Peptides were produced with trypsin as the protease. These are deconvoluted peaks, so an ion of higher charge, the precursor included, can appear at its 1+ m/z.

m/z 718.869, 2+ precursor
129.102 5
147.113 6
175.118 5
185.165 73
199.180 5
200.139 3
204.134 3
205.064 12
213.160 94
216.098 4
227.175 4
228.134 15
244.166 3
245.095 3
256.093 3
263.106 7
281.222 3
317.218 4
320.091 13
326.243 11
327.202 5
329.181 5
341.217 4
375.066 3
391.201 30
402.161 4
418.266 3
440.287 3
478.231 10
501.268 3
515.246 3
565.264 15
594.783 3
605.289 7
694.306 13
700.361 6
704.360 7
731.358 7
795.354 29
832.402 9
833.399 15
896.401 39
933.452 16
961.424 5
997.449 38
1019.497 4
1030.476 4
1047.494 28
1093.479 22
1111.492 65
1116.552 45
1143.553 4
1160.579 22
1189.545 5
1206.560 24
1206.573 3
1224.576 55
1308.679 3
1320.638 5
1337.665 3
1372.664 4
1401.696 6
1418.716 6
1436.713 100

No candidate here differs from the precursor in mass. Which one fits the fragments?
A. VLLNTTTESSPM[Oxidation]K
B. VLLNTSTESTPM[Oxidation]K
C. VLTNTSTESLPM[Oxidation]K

VLLNTTTESSPM[Oxidation]K, listed as A. Count the b and y ions that match: 14 for A, 10 for B and 6 for C.

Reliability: near certain, 99%
Peak identities: 147.113 y1 | 391.201 y3 | 478.231 y4 | 565.264 y5 | 694.306 y6 | 795.354 y7 | 896.401 y8 | 997.449 y9 | 1111.492 y10 | 1224.576 y11 | 1337.665 y12 | 213.160 b2 | 326.243 b3 | 440.287 b4 | 129.102 y1-H2O | 327.202 y3-CH4SO | 501.268 y5-CH4SO | 731.358 y7-CH4SO | 832.402 y8-CH4SO | 933.452 y9-CH4SO | 1047.494 y10-CH4SO | 1093.479 y10-H2O | 1160.579 y11-CH4SO | 1206.573 y11-H2O | 1320.638 y12-NH3 | 185.165 a2 | 199.180 int LL-CO | 200.139 int LN-CO | 216.098 int NT | 227.175 int LL | 228.134 int LN | 245.095 int PM[Oxidation] | 329.181 int LNT | 341.217 int LLN